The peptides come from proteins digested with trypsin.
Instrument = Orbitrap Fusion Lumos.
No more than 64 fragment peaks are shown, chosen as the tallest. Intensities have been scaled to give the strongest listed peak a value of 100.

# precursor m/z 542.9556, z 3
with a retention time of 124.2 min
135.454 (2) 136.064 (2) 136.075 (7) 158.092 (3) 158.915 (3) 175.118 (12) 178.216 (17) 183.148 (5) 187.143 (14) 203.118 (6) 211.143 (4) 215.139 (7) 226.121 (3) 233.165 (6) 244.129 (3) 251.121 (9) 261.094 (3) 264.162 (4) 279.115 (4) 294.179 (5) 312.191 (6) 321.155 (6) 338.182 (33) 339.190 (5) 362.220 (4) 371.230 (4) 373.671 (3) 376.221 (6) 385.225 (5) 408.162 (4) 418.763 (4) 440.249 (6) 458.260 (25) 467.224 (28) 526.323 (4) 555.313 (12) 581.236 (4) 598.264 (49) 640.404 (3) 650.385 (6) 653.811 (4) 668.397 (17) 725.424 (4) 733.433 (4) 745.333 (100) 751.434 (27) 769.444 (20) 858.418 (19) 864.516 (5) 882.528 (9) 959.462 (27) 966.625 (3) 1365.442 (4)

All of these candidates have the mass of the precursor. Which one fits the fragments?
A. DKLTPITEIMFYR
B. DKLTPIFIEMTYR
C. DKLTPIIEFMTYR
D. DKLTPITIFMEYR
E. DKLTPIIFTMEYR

Option D. Matched ions (b and y): 10 for A, 7 for B, 7 for C, 14 for D and 9 for E.

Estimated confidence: almost certain, 99%
Interpreted peaks: y1 = 175.118; y2 = 338.182; y3 = 467.224; y4 = 598.264; y5 = 745.333; y6 = 858.418; y7 = 959.462; b2 = 244.129; b4 = 458.260; b5 = 555.313; b6 = 668.397; b7 = 769.444; b7^2+ = 385.225; b8 = 882.528; y1-17 = 158.092; y2-17 = 321.155; y4-17 = 581.236; b2-18 = 226.121; b4-18 = 440.249; b6-18 = 650.385; b7-18 = 751.434; b7-18^2+ = 376.221; b8-18 = 864.516; a6 = 640.404; internal PI-28 = 183.148; internal LT-28 = 187.143; internal PI = 211.143; internal LT = 215.139; internal FM-28 = 251.121; internal FM = 279.115; internal LTP-18 = 294.179; internal LTP = 312.191; immonium Y = 136.075